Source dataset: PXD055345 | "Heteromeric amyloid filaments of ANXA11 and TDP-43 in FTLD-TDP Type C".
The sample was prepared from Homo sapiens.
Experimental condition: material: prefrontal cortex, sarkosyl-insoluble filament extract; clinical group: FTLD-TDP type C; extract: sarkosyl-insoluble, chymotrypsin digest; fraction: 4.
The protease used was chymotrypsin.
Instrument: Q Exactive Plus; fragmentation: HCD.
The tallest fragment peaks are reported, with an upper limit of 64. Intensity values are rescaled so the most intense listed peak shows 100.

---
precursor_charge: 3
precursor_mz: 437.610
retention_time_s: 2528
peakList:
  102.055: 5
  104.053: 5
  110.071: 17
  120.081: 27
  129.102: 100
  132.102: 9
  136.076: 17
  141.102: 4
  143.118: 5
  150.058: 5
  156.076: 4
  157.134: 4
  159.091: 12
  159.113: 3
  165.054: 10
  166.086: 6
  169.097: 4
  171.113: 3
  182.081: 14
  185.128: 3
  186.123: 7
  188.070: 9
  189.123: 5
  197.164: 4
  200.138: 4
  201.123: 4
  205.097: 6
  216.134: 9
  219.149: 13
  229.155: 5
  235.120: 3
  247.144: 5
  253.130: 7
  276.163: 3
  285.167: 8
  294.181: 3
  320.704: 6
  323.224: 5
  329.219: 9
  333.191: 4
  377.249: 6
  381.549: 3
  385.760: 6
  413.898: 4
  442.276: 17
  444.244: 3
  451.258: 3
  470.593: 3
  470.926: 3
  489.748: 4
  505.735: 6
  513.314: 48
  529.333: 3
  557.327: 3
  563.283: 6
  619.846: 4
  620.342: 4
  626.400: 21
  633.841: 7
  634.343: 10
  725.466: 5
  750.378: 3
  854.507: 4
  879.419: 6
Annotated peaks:
m/z 132.102: y_1 +L
m/z 229.155: y_2 +P
m/z 442.276: y_4 +GR
m/z 513.314: y_5 +A
m/z 626.400: y_6 +L
m/z 725.466: y_7 +V
m/z 854.507: y_8 +E
m/z 329.219: b_3 +KIS
m/z 285.167: b_5-NH3++
m/z 444.244: int SKEV
m/z 102.055: immonium E
Possible peptides:
* KISKEVLAGRPL | 99%
Modifications: none
Molecular formula: C59H107N17O16
Explained intensity: 24%
Bond coverage: 8 of 11
Organism: Homo sapiens
Observed mass: 1309.808 Da
Order not fixed by the main ion series: K1-S3, G9-R10